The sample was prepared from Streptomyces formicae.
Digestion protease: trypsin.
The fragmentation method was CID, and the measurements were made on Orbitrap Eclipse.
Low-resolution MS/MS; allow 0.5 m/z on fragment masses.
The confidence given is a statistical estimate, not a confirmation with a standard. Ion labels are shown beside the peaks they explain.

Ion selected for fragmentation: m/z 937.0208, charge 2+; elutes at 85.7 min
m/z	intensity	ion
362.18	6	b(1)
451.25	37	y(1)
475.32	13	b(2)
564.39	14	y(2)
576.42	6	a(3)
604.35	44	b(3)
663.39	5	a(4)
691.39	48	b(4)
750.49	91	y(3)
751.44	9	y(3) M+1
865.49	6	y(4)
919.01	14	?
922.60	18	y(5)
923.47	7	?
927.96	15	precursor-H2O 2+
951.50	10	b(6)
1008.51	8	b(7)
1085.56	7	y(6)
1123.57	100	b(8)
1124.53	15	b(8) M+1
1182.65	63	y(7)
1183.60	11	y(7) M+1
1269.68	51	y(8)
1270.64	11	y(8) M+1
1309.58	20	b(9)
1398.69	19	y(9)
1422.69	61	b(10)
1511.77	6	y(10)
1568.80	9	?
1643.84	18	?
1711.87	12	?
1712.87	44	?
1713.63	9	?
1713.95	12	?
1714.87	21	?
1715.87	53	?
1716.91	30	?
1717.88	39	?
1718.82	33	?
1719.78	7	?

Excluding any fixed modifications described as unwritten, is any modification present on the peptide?
Yes: a TMTpro tag on the N-terminus and a TMTpro tag on K11.

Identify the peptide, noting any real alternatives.
(tmtpro)-GLESPYGDWLK(tmtpro), almost certain, 99%